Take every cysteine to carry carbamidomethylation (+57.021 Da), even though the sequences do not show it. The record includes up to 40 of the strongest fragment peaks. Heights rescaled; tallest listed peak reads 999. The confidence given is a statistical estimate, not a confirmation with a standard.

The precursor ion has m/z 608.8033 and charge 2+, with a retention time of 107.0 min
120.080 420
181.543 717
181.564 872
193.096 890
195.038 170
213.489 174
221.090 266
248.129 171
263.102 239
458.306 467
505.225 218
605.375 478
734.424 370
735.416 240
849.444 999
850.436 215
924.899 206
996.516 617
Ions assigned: y4 at 458.31, y5 +F at 605.38, y6 +E at 734.42, y7 +D at 849.44, y8 +F at 996.52, b2 +GY at 221.09, a2 at 193.10, int. FD at 263.10, imm(F) at 120.08
Best hit: GYFDEFGIIR 0.99
Mods: none | Chemical formula: C58H81N13O16 | Calculated monoisotopic mass: 1215.5924 Da | Precursor mass error: -0.3 ppm | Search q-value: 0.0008 | Cleavage: one end was not made by the enzyme | Stretches of unproven order: G1-Y2, G7-R10

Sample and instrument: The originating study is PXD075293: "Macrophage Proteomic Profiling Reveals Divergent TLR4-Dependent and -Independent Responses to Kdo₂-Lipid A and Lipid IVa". The biological material was derived from Mus musculus. The sample: strain: immortalized bone-marrow-derived macrophages (iBMDM); material: cells; genotype: AOAH knockout; treatment: Pam3CSK4 priming then transfected Kdo2-lipid A (double stimulation); time: 6 h priming then 24 h transfection. The digest was prepared with trypsin. Fragmentation: HCD; instrument: LTQ Orbitrap Elite.